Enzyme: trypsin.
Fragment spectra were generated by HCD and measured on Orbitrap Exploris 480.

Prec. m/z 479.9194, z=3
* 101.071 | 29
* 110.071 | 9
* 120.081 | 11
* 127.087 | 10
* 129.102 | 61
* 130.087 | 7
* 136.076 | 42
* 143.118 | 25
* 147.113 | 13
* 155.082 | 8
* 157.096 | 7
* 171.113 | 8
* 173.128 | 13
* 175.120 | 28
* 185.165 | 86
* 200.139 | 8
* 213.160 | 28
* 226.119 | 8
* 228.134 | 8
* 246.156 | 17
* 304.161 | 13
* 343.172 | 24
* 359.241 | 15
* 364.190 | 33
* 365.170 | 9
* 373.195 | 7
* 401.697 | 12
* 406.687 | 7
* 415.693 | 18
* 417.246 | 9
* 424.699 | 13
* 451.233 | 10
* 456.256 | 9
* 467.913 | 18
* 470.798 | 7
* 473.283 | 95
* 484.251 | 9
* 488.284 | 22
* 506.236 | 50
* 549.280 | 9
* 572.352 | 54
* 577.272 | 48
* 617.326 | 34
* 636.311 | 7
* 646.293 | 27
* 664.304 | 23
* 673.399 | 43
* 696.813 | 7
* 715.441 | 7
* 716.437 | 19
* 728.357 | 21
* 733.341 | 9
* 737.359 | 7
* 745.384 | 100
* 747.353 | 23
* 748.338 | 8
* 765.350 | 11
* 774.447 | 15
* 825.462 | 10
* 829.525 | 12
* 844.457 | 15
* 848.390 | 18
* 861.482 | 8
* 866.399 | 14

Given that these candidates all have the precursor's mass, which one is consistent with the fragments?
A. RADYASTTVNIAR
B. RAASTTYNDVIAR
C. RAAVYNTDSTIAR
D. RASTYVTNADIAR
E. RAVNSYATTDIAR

The peptide is RADYASTTVNIAR (A). Matched b and y ions: 14 for A, 3 for B, 3 for C, 3 for D and 3 for E.

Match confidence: 0.99
Peak identities: 136.076 (Y immonium) | 175.120 (y_1) | 200.139 (internal NI-CO) | 228.134 (internal NI) | 246.156 (y_2) | 343.172 (b_3) | 359.241 (y_3) | 424.699 (b_8-H2O^2) | 456.256 (y_4-NH3) | 473.283 (y_4) | 506.236 (b_4) | 549.280 (a_5) | 572.352 (y_5) | 577.272 (b_5) | 636.311 (a_6) | 646.293 (b_6-H2O) | 664.304 (b_6) | 673.399 (y_6) | 737.359 (a_7) | 765.350 (b_7) | 774.447 (y_7) | 844.457 (y_8-NH3) | 848.390 (b_8-H2O) | 861.482 (y_8) | 866.399 (b_8)
Likely co-fragmented peptide: LVQEALER, 2+, precursor 479.27. Ions: 213.160 (b_2) | 304.161 (y_2) | 417.246 (y_3) | 488.284 (y_4) | 617.326 (y_5) | 745.384 (y_6)